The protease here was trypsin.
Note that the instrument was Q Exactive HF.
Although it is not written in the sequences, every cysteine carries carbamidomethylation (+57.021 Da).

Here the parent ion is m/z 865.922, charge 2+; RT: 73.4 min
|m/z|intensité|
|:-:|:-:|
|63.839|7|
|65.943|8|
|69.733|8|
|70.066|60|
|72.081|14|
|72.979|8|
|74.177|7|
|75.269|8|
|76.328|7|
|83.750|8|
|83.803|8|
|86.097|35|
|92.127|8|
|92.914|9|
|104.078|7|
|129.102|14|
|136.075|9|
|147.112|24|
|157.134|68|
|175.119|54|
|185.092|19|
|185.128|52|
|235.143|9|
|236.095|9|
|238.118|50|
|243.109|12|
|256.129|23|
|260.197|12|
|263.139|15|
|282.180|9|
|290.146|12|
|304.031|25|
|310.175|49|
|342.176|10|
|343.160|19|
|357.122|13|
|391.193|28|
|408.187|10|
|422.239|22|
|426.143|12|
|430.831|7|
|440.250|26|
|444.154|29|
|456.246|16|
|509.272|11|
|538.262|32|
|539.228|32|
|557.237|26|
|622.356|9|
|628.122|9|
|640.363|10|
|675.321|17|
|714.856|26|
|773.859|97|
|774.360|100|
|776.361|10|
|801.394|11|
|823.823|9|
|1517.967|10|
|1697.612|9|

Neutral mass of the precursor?
Neutral mass: 1729.829 Da; formula: (m/z − 1.00728) × 2.

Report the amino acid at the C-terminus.
That is arginine (R).

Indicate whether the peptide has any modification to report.
Negative.

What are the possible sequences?
* ALPSASIEDATHFTDR	high

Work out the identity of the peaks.
70.07 = imm. P, 86.10 = imm. L/I, 157.13 = a(2), 175.12 = y(1), 185.09 = PS internal, 185.13 = b(2), 238.12 = PSA-H2O internal, 256.13 = PSA internal, 282.18 = b(3), 290.15 = y(2), 343.16 = PSAS internal, 391.19 = y(3), 422.24 = b(5)-H2O, 440.25 = b(5), 456.25 = PSASI internal, 509.27 = b(6)-H2O, 538.26 = y(4), 622.36 = b(7)-H2O, 640.36 = b(7), 675.32 = y(5), 773.86 = y(14)++, 774.36 = y(14)++ isotope, 776.36 = y(6)

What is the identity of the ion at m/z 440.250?
Assignment for m/z 440.250: b(5), i.e. the first 5 residues (ALPSA), charge 1+.